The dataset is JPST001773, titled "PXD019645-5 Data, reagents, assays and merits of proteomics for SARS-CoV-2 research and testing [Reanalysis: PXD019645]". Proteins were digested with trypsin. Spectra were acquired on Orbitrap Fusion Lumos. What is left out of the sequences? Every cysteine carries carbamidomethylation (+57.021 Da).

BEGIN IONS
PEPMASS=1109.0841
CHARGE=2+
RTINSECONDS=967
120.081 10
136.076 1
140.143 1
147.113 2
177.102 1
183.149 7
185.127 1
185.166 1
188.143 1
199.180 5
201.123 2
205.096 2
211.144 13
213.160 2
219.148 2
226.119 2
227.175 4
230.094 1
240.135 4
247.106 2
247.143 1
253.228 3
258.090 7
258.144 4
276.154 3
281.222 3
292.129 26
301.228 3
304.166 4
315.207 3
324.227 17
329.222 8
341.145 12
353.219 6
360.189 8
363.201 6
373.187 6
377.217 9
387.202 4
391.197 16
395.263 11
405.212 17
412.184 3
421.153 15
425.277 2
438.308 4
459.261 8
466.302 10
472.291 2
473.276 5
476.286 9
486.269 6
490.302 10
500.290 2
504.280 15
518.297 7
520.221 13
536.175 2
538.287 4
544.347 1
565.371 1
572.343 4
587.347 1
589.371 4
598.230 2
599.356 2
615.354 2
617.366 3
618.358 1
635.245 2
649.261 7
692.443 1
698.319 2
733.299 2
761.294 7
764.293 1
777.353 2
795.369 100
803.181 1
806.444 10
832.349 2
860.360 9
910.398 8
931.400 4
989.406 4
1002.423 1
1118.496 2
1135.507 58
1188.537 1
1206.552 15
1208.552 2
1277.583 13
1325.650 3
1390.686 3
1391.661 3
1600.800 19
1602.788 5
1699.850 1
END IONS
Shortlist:
- LLSGFVPLLAAPQDPCYVEK | 99%
Mass error: -0.7 ppm
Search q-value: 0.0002
Residues whose order the peaks leave open: S3-F5, P7-L9, P12-Q13, Y17-V18
Assignments:
120.081  Imm-F
136.076  Imm-Y
147.113  y1
177.102  int. GF-CO
183.149  int. PL-CO
185.127  int. LA
199.180  a2
201.123  int. LS
205.096  int. GF
211.144  int. PL
219.148  int. FV-CO
226.119  int. PQ
227.175  b2
230.094  int. PC-CO
240.135  int. AAP
247.143  int. FV
258.090  int. PC
258.144  y2-H2O
276.154  y2
292.129  int. SGF
304.166  int. GFV
324.227  int. PLL
341.145  int. PQD
353.219  b4-H2O
391.197  int. SGFV
395.263  int. PLLA
405.212  int. LSGF
412.184  int. APQD
421.153  int. PCY
466.302  int. PLLAA
490.302  a5
500.290  b5-H2O
518.297  b5
520.221  int. PCYV
538.287  y4
589.371  a6
598.230  int. PQDPC
599.356  b6-H2O
617.366  b6
649.261  int. PCYVE
698.319  y5
761.294  int. PQDPCY
777.353  y6-H2O
795.369  y6
910.398  y7
1135.507  y9
1188.537  y10-H2O
1206.552  y10
1277.583  y11
1600.800  y14